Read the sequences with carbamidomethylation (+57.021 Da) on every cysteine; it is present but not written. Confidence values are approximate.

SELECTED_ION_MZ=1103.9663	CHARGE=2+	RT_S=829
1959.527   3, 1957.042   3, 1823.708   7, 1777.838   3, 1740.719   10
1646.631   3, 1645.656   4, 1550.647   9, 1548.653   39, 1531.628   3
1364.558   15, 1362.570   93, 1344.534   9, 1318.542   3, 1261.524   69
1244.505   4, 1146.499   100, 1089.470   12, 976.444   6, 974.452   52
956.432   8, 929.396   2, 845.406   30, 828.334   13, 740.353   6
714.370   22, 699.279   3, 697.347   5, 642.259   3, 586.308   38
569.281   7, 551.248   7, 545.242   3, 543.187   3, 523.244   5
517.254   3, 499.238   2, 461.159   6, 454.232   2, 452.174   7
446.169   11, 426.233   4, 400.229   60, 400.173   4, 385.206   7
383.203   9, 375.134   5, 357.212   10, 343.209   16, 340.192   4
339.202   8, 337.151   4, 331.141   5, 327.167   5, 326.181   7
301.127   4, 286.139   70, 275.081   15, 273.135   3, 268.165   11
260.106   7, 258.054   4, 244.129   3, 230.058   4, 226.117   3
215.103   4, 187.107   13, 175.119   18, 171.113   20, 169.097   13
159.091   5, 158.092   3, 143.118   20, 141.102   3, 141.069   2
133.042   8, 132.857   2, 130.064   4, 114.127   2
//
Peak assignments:
175.119 → y1
343.209 → y3
400.229 → y4
586.308 → y5
714.370 → y6
845.406 → y7
974.452 → y8
1089.470 → y9
1146.499 → y10
1261.524 → y11
1362.570 → y12
1548.653 → y13
171.113 → b2
286.139 → b3
385.206 → b4
545.242 → b5
158.092 → y1-NH3
326.181 → y3-NH3
383.203 → y4-NH3
569.281 → y5-NH3
697.347 → y6-NH3
956.432 → y8-H2O
1244.505 → y11-NH3
1531.628 → y13-NH3
1645.656 → y14-NH3
642.259 → b6-NH3
828.334 → b7-NH3
143.118 → a2
357.212 → a4
141.102 → int PA-CO
169.097 → int PA
187.107 → int DV-CO
215.103 → int DV
226.117 → int GPA
260.106 → int VC
273.135 → int NW-CO
275.081 → int CN
301.127 → int NW
375.134 → int DVC
461.159 → int CNW
133.042 → C(cam) immonium
159.091 → W immonium
ID: GLDVCNWTDGDEMQWGPAR
Probability: 0.99
Modifications: only the fixed ones | Elemental formula: C93H135N27O32S2 | Precursor error: -1.2 ppm | Share of listed intensity explained: 82% | Bonds covered: 16 of 18 | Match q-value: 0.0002 | Order taken from the database: G1-L2, P17-A18

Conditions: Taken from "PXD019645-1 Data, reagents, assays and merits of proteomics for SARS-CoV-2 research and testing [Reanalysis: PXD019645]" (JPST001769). Enzyme: trypsin. MS/MS acquired on Orbitrap Fusion Lumos.